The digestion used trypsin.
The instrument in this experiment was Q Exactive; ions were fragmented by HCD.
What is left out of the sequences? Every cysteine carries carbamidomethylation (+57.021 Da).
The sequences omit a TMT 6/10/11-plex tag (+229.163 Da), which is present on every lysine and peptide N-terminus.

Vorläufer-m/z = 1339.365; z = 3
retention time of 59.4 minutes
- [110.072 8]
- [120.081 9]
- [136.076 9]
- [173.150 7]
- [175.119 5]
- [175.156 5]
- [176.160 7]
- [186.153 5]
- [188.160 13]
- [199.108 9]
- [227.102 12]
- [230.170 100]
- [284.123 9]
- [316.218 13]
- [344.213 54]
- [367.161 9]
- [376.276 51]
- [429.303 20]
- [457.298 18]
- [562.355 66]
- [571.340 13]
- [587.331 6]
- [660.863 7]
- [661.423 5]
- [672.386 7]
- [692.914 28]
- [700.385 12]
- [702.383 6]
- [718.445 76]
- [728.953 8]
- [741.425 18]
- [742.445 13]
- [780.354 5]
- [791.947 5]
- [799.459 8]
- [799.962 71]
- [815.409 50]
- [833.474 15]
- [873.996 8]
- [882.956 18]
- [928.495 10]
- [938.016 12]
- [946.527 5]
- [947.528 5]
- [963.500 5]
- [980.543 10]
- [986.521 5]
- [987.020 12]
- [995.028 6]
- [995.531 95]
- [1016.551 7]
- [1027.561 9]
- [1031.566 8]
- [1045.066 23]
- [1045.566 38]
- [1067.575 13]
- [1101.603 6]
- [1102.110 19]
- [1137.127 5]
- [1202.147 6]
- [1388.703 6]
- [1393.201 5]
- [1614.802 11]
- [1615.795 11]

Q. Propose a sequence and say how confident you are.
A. NINEDIVKVDFEDVIAEPEGTYSFDGVWK (99%)

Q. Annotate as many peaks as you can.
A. 120.081 imm. F; 136.076 imm. Y; 199.108 int(EP-CO); 227.102 int(EP); 230.170 intact tag; 284.123 int(PEG); 316.218 a1; 344.213 b1; 376.276 y1; 429.303 a2; 457.298 b2; 562.355 y2; 571.340 b3; 661.423 y3; 672.386 a4; 692.914 b8^2; 700.385 b4; 718.445 y4; 742.445 b9^2; 799.962 b10^2; 815.409 b5; 833.474 y5; 928.495 b6; 938.016 b12^2; 980.543 y6; 986.521 b13-H2O^2; 987.020 b13-NH3^2; 995.531 b13^2; 1027.561 b7; 1045.066 b14^2; 1045.566 b14^2 13C; 1067.575 y7; 1101.603 b15^2; 1137.127 b16^2; 1388.703 y10; 1614.802 y12; 1615.795 y12 13C

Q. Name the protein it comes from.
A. Caveolin-3 (Cav3, P51637), residues 31 to 59.

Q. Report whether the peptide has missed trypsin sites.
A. 1 left uncut: after K8.

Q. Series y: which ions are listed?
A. y1, y2, y3, y4, y5, y6, y7, y10 and y12.